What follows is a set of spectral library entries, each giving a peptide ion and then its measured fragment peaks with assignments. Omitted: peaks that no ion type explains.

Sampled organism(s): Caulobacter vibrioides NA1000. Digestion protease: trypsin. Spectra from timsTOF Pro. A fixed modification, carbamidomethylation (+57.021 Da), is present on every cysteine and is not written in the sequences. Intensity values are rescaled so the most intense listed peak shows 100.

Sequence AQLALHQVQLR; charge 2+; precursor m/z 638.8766
313.19	9	b3
367.19	1	b4-NH3
384.23	8	b4
416.26	4	y3
435.27	1	int(LALH)
497.31	4	b5
515.33	6	y4
603.36	4	y10++
606.37	2	a6
630.37	2	precursor-NH3++
630.87	3	precursor-NH3++ M+1
634.36	4	b6
643.38	14	y5
762.42	6	b7
780.45	26	y6
893.53	11	y7
964.57	16	y8
1077.65	23	y9
1276.75	100	precursor
Certainty: almost certain, 99%

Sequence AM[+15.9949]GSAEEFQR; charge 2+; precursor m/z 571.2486
299.13	15	b4-CH4SO
303.17	19	y2
335.14	21	a4
345.12	9	b4-H2O
363.14	8	b4
539.25	34	precursor-CH4SO++
562.74	11	precursor-NH3++
579.29	56	y4
708.33	31	y5
866.40	9	y7
923.42	100	y8
Certainty: almost certain, 99%

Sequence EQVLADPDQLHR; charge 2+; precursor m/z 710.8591
258.10	6	b2
300.15	8	int(LAD)
339.17	40	b3-H2O
340.15	7	b3-NH3
357.18	18	b3
383.20	6	y6++
452.25	13	b4-H2O
470.26	16	b4
532.78	5	y9++
553.32	6	y4
646.34	5	y11++
656.32	14	b6
701.86	29	precursor-H2O++
765.40	100	y6
880.43	29	y7
951.46	40	y8
1064.54	19	y9
1163.62	20	y10
Certainty: almost certain, 99%